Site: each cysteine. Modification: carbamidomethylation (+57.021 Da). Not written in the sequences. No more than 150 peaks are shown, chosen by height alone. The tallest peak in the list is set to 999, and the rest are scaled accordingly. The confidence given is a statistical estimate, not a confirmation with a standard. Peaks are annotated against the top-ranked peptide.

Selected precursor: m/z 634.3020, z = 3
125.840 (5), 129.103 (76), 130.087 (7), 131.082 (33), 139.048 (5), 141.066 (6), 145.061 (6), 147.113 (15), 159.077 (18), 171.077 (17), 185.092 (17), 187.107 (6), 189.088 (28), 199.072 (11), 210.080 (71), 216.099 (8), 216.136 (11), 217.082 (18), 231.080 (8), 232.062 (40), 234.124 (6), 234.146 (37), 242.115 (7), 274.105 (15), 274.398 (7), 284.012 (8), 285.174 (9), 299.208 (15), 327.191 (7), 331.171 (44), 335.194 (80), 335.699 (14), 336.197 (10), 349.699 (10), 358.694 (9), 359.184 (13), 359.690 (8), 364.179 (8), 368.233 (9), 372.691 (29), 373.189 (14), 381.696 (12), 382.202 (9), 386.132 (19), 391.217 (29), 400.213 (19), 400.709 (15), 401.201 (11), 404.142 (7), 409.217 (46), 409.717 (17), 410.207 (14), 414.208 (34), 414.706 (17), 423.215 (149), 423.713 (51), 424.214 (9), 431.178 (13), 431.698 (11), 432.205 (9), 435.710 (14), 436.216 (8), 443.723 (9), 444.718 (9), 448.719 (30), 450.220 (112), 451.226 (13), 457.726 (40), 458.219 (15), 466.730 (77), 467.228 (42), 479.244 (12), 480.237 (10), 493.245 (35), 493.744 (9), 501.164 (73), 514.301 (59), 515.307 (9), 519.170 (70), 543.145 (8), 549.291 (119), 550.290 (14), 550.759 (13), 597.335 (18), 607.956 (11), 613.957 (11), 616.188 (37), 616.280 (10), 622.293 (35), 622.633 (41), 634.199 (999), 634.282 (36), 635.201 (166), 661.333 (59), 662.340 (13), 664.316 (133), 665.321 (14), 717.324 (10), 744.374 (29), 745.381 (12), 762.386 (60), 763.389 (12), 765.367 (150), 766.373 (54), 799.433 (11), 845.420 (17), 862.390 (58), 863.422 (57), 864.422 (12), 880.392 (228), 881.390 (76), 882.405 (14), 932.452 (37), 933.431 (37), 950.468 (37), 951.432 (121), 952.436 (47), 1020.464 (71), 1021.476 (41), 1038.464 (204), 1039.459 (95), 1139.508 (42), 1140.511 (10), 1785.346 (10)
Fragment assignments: 147.11 [y1]; 234.15 [y2]; 335.19 [y3]; 450.22 [y4]; 549.29 [y5]; 664.32 [y6]; 765.37 [y7]; 880.39 [y8]; 951.43 [y9]; 1038.46 [y10]; 1139.51 [y11]; 299.21 [b3]; 514.30 [b5]; 661.33 [b6]; 331.17 [b6++]; 762.39 [b7]; 381.70 [b7++]; 863.42 [b8]; 950.47 [b9]; 129.10 [y1-H2O]; 130.09 [y1-NH3]; 216.14 [y2-H2O]; 432.21 [y4-H2O]; 862.39 [y8-H2O]; 431.70 [y8-H2O++]; 1020.46 [y10-H2O]; 368.23 [b4-H2O]; 597.34 [b6-CH4SO]; 744.37 [b7-H2O]; 372.69 [b7-H2O++]; 799.43 [b8-CH4SO]; 845.42 [b8-H2O]; 423.22 [b8-H2O++]; 932.45 [b9-H2O]; 933.43 [b9-NH3]; 466.73 [b9-H2O++]; 131.08 [int(SA-CO)]; 141.07 [int(SA-H2O)]; 159.08 [int(SA)]; 171.08 [int(TS-H2O)]; 189.09 [int(TS)]; 199.07 [int(DT-H2O)]; 216.10 [int(SQ)]; 217.08 [int(DT)]; 274.11 [int(SAD)]; 431.18 [int(DTDV)]; 336.20 [y3 isotope]; 373.19 [b7-H2O++ isotope]; 382.20 [b7++ isotope]; 423.71 [b8-H2O++ isotope]; 424.21 [b8-H2O++ 2nd isotope]; 451.23 [y4 isotope]; 467.23 [b9-H2O++ isotope]; 515.31 [b5 isotope]; 550.29 [y5 isotope]; 662.34 [b6 isotope]; 665.32 [y6 isotope]; 745.38 [b7-H2O isotope]; 763.39 [b7 isotope]; 766.37 [y7 isotope]; 864.42 [b8 isotope]; 881.39 [y8 isotope]; 952.44 [y9 isotope]; 1039.46 [y10 isotope]; 1140.51 [y11 isotope]
Proposed peptide: KGLSQM[Oxidation]TTSADTDVDTSK
Match confidence: secure
Next best: -
Mods: oxidation on M6
Molecular formula: C75H129N21O34S
Error: +5.8 ppm
Backbone bonds with an ion: 14 of 17
Protein: Beta-adducin (ADD2, P35612)
Location: 664-681
Species: Homo sapiens
Neutral mass: 1899.884 Da
Order not shown by the fragments: K1-L3, S4-Q5

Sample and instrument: Source species: Homo sapiens. These are HCD spectra.